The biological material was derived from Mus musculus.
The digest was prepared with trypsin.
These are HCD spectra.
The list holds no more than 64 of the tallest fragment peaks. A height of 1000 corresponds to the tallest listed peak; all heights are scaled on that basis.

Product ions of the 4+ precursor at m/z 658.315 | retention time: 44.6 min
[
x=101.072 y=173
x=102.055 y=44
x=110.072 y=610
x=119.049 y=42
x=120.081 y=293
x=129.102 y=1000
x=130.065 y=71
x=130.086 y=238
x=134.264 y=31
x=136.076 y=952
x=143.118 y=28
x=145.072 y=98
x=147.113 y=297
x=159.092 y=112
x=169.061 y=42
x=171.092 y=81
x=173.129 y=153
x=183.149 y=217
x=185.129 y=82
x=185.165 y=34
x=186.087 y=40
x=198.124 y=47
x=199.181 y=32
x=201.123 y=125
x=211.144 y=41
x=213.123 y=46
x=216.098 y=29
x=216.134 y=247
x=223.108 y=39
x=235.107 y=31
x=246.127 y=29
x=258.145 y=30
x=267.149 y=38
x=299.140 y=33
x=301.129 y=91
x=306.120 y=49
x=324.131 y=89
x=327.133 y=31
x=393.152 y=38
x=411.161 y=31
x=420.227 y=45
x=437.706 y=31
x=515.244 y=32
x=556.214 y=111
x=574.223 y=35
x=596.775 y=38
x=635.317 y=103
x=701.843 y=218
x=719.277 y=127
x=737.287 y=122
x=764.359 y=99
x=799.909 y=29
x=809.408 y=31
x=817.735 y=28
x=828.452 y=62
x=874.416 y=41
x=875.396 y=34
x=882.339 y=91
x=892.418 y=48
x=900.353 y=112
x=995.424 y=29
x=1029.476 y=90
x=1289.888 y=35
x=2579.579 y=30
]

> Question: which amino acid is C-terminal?
The residue is lysine (K).

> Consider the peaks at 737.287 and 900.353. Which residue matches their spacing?
A residue mass of 163.063, that of tyrosine (Y), matches the observed gap of 163.066.

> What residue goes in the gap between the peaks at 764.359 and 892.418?
The gap is 128.059, which matches glutamine (Q), residue mass 128.059.

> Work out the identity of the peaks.
y1 147.11, y3 420.23, y5 635.32, y6 764.36, y7 892.42, y8 1029.48, y8^2 515.24, y9^2 596.78, y11^2 701.84, y13^2 809.41, b3 324.13, b4 411.16, b5 574.22, b6 737.29, b7 900.35, y1-H2O 129.10, y1-NH3 130.09, y7-H2O 874.42, y7-NH3 875.40, y7-H2O^2 437.71, b2-H2O 169.06, b3-H2O 306.12, b4-H2O 393.15, b5-H2O 556.21, b6-H2O 719.28, b7-H2O 882.34, b8-H2O 995.42, a1 102.06, internal IS-CO 173.13, internal PI-CO 183.15, internal SK-H2O 198.12, internal IS 201.12, internal PI 211.14, internal SQ 216.10, internal SK 216.13, internal YY-CO 299.14, internal YH 301.13, internal YY 327.13, imm(Q) 101.07, imm(H) 110.07, imm(Y) 136.08

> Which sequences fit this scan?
{"EGHSYYYISKPIYHQESQC(cam)LK": "99%"}

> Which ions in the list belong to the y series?
y1, y3, y5, y6, y7, y8, y9, y11 and y13.

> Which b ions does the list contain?
b3, b4, b5, b6 and b7.

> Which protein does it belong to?
Ephrin-A1 (Efna1, P52793), residues 122 to 142.

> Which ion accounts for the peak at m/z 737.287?
m/z 737.287 is labelled b6, which refers to the first 6 residues (EGHSYY), charge 1+.